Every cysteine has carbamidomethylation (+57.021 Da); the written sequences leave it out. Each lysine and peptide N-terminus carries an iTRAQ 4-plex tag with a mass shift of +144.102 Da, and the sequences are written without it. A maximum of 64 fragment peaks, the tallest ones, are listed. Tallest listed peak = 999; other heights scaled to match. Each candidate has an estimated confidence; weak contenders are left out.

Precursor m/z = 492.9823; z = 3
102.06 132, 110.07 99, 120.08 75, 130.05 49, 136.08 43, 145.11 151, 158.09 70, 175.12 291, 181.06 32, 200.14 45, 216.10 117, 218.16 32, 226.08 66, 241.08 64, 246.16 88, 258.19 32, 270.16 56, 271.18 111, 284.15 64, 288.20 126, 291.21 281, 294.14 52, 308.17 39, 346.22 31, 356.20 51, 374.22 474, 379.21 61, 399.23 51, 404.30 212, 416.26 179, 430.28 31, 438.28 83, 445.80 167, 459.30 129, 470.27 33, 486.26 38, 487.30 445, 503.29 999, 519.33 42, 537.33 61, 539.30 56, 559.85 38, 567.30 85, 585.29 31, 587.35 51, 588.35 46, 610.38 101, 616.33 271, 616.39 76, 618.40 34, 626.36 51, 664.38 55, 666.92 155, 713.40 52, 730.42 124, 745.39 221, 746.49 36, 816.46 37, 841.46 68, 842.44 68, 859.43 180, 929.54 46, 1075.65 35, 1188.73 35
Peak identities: y1 +K at 291.21; y2 +L at 404.30; y3 +D at 519.33; y4 +V at 618.40; y5^2 +K at 445.80; y7^2 +LD at 559.85; y8^2 +T at 610.38; b1 +L at 258.19; b4 +TLD at 587.35; b5^2 +K at 430.28; b7^2 +VD at 537.33; internal DKV at 487.30; cleaved tag at 145.11
Best match: LTLDKVDLK 0.99
Elemental formula: C59[13C]9H121N14[15N]3O18
Calculated monoisotopic mass: 1475.9289 Da
Cleavages seen: 7 of 8
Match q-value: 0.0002
Protein: Phosphoglycerate kinase 2 (Pgk2, P09041)
Organism: Mus musculus
Measured neutral mass: 1475.925 Da

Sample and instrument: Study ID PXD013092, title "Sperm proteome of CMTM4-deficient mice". This one is from Mus musculus. Sample details: material: sperm; itraq mix: Cmtm4 knockout and wild type. The peptides come from proteins digested with trypsin. Run on Q Exactive.